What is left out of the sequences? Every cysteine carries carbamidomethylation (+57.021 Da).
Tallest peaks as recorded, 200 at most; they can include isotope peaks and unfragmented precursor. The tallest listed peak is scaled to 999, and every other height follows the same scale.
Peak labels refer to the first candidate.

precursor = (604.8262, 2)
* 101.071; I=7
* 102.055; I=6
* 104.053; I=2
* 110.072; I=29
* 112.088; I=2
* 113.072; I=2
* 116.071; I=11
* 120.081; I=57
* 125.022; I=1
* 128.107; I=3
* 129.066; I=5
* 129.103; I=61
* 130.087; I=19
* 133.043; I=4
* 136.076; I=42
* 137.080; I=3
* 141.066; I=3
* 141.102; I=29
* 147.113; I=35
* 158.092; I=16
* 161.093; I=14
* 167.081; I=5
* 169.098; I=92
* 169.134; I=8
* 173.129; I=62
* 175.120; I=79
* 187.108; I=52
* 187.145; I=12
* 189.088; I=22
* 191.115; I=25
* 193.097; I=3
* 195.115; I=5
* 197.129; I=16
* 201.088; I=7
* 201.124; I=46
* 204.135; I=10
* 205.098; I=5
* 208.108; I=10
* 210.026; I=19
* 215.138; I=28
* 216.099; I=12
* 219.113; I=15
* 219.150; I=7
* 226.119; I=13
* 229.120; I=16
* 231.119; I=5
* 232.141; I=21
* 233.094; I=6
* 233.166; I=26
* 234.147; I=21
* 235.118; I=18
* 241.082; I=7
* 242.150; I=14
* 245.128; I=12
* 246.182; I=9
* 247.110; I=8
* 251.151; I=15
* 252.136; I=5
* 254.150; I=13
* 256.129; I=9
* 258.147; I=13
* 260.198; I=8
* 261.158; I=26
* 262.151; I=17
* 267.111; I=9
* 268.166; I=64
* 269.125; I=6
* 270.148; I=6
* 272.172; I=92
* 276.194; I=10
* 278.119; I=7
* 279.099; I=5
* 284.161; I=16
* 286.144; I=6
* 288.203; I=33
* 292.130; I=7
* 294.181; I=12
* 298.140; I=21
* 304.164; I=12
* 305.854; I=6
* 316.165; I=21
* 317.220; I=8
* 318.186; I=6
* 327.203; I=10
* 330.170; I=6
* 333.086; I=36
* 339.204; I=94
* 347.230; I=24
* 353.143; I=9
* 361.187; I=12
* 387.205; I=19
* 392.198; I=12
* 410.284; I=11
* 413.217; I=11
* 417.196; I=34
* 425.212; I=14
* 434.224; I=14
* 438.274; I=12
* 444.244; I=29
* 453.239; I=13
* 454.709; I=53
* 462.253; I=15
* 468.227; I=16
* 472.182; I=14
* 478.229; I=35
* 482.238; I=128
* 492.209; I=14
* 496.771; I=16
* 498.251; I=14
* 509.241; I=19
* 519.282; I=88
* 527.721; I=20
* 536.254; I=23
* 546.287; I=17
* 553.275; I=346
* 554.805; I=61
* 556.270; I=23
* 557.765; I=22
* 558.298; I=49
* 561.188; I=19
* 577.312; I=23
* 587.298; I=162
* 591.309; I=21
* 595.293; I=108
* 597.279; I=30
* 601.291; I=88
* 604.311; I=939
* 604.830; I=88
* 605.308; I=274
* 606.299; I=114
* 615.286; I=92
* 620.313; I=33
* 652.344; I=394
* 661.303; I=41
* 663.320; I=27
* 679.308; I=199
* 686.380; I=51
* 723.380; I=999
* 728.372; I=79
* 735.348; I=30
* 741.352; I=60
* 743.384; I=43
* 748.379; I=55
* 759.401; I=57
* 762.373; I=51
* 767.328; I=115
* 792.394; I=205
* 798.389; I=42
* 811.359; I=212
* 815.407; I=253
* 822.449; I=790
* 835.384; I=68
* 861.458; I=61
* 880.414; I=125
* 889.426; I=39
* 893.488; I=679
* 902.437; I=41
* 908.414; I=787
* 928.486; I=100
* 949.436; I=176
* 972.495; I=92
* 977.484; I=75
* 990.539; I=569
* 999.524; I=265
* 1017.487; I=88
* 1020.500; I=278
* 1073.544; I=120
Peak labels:
175.120: y1 +R
262.151: y2 +S
425.212: y3 +Y
482.238: y4 +G
553.275: y5 +A
652.344: y6 +V
723.380: y7 +A
822.449: y8 +V
893.488: y9 +A
990.539: y10 +P
219.113: b2 +FA
316.165: b3 +P
387.205: b4 +A
158.092: y1-NH3
245.128: y2-NH3
604.830: parent²⁺
101.071: internal AG-CO
129.066: internal AG
141.102: internal AP-CO
169.098: internal AP
242.150: internal AVA
268.166: internal PAV
292.130: internal AGY
339.204: internal APAV
438.274: internal PAVAV
112.088: immonium R-NH3
120.081: immonium F
136.076: immonium Y
137.080: immonium Y isotope
Leading candidate: FAPAVAVAGYSR (confident, 99%)
Modifications: none
Protein's organism: Toxoplasma gondii
Observed mass: 1207.638 Da
Likely co-fragmented peptide: SILAGDQQALSLHSESR/3 at m/z 604.65, with b2 201.124, y4 478.229, y5 615.286, y6 728.372, y7 815.407, y8 928.486, y9 999.524

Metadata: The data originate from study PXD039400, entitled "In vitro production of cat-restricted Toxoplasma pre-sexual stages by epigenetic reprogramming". The study's record names Homo sapiens and Toxoplasma gondii RH. Experimental condition: strain: RH AP2XII-1 mAID / AP2XI-2 mAID; material: infected human foreskin fibroblast cells; genotype: AP2XII-1 and AP2XI-2 conditional double knockdown (auxin-inducible degron); treatment: indole-3-acetic acid (AP2 depletion); time: 48 h; medium: DMEM with 10% fetal bovine serum. Protein cleavage by trypsin. The mass spectrometer was Q Exactive HF.